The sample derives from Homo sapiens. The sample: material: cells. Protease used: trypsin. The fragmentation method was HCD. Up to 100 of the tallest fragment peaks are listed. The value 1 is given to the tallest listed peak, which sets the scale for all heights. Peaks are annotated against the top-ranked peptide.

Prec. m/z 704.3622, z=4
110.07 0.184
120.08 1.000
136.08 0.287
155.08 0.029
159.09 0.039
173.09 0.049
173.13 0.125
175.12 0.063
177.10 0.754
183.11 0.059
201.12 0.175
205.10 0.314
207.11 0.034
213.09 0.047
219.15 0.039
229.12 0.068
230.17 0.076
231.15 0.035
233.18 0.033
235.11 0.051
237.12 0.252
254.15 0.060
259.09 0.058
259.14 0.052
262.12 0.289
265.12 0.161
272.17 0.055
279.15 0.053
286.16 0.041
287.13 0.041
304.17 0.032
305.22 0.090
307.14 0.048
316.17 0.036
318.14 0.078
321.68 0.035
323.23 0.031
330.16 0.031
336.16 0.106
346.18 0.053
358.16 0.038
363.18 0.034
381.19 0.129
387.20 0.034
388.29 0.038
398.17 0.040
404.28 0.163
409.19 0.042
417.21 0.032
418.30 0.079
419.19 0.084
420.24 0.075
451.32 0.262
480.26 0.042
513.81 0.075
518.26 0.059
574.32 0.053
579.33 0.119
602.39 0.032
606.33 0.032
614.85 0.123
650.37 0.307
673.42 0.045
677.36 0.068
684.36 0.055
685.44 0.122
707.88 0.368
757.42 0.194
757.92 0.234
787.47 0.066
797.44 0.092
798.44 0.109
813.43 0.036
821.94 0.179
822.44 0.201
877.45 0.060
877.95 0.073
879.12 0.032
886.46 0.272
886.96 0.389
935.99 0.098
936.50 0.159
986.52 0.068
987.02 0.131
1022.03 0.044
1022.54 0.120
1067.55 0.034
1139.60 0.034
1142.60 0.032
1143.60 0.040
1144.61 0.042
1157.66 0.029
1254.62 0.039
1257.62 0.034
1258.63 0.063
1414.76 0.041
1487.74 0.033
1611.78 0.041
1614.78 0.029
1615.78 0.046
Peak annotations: 451.32: y1 +K(tmtpro) | 685.44: y3 +PH | 513.81: y6++ +NAR | 1157.66: y7 +M | 579.33: y7++ | 614.85: y8++ +A | 650.37: y9++ +A | 1414.76: y10 +D | 707.88: y10++ | 757.42: y11++ +V | 821.94: y12++ +E | 886.46: y13++ +E | 935.99: y14++ +V | 986.52: y15++ +T | 1022.03: y16++ +A | 205.10: b2 +GF | 262.12: b3 +G | 409.19: b4 +F | 813.43: y12-NH3++ | 877.45: y13-H2O++ | 877.95: y13-NH3++ | 177.10: a2 | 381.19: a4 | 155.08: internal AT-H2O | 173.09: internal AT | 173.13: internal VT-CO | 183.11: internal VT-H2O | 201.12: internal VT | 207.11: internal YA-CO | 229.12: internal VE | 235.11: internal YA | 237.12: internal TY-CO | 259.09: internal EE | 265.12: internal TY | 304.17: internal GFV | 318.14: internal TYA-H2O | 336.16: internal TYA | 358.16: internal VEE | 110.07: immonium H | 120.08: immonium F | 136.08: immonium Y | 305.22: cleaved tag | 757.92: y11++ iso1 | 822.44: y12++ iso1 | 886.96: y13++ iso1 | 936.50: y14++ iso1 | 987.02: y15++ iso1
Sequence: GFGFVTYATVEEVDAAMNARPHK(tmtpro) (very strong, 99%)
Modifications: a TMTpro tag on K23; Monoisotopic mass: 2813.4131 Da; Matched intensity: 75%; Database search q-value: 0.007; Observed mass: 2813.420 Da; Residues whose order the peaks leave open: G1-F2, V5-Y7, N18-R20, P21-H22